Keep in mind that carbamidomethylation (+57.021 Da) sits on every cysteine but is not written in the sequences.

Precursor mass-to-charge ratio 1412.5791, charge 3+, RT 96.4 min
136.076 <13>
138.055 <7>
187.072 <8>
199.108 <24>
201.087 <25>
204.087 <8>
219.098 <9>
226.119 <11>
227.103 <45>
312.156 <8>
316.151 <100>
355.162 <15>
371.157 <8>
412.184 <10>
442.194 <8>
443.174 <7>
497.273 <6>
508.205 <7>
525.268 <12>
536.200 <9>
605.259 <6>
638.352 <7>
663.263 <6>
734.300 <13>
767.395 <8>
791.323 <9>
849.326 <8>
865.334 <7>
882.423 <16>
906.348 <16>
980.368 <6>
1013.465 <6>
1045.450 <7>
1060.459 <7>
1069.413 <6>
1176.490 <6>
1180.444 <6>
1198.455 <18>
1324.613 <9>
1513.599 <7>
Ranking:
#1 GEEGASQEGILEDM[+15.9949]PVDPDNEAYEMPSEEGYQDYEPEA (prob. 0.30)
#2 GEEGASQEGILEDMPVDPDNEAYEM[+15.9949]PSEEGYQDYEPEA (prob. 0.30)
Neutral mass: 4234.715 Da
Ion assignments for the first candidate: 136.076 (Imm-Y), 187.072 (b2), 201.087 (y2-18), 219.098 (y2), 312.156 (int. PVD), 316.151 (y3), 443.174 (int. PSEE), 536.200 (int. QDYE), 663.263 (int. PSEEGY), 1513.599 (y13)

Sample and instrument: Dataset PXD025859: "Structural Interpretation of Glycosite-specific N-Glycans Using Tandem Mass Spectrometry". Sample details: organism: Mus musculus; material: brain; treatment: untreated; extract: MAX glycopeptide enrichment. Digestion protease: trypsin. Instrument used: Orbitrap Fusion Lumos. Fragmentation used: HCD.